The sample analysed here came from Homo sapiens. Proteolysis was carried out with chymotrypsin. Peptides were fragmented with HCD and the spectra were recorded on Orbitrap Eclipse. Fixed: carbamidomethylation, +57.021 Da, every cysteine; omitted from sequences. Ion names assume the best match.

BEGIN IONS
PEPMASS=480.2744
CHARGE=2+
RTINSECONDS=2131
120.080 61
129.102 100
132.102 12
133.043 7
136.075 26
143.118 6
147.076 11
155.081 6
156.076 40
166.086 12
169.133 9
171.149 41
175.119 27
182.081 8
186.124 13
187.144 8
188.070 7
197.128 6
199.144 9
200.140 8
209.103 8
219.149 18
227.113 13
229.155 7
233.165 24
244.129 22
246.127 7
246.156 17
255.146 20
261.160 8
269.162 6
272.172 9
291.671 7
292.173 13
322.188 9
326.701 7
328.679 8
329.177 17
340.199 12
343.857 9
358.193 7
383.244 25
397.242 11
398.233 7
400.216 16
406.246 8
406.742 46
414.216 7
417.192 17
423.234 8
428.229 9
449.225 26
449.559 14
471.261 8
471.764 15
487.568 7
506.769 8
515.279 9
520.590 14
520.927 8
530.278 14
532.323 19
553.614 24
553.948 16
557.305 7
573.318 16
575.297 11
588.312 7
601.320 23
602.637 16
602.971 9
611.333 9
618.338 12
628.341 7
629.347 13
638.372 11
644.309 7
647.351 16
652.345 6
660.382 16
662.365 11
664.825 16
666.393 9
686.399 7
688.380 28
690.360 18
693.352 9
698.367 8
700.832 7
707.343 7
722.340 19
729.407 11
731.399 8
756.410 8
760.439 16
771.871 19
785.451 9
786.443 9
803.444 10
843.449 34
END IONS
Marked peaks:
y1 +R: 175.119
y2 +P: 272.172
y4 +FL: 532.323
y5 +D: 647.351
y6 +R: 803.444
b4: 428.229
b5 +F: 575.297
b6 +L: 688.380
y2-NH3: 255.146
y5-H2O: 629.347
y6-H2O: 785.451
y7-NH3: 843.449
a2: 129.102
a6: 660.382
p-H2O^2: 471.261
p-NH3^2: 471.764
imm. F: 120.080
Peptide call: VGRDFLPR [very strong, 99%]
Modifications: none
Formula: C43H70N14O11
Theoretical neutral mass: 958.5348 Da
Error: -0.6 ppm
Observed mass: 958.534 Da
Cleavage: one end was not made by the enzyme